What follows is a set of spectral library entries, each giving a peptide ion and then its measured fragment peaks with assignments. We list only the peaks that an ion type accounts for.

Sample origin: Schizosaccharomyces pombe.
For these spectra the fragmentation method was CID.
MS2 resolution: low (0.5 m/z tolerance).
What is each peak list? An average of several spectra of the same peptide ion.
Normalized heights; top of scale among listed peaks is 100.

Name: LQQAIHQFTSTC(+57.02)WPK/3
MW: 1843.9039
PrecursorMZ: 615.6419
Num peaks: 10
578.0 19 y9++ or b10++
646.3 22 y10++
691.6 14 b6 or y5
738.4 29 y12++
778.4 18 y6
802.5 100 y13++
857.8 28 y14-H2O++
879.5 17 y7
1026.5 8 y8
1027.4 5 y8 isotope
Posterior probability: 99%

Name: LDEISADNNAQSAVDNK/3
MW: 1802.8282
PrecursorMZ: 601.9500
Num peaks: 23
229.1 14 b2
376.3 43 y3
381.3 9 y7++
443.3 12 a4
453.3 24 b4-H2O
458.3 9 y4-NH3
471.3 69 b4
472.2 9 b4 isotope
475.4 21 y4
513.3 10 b10-H2O++
522.1 100 b10++ or y10-H2O++
629.3 64 b6
633.4 99 y6
656.5 27 b13-H2O++
665.3 56 b13++
667.6 86 y13++
715.1 66 b14++
744.4 33 b7
761.4 41 y7
763.5 21 b15-H2O++
788.6 16 y15++
829.6 15 b16++
858.4 11 b8
Posterior probability: 99%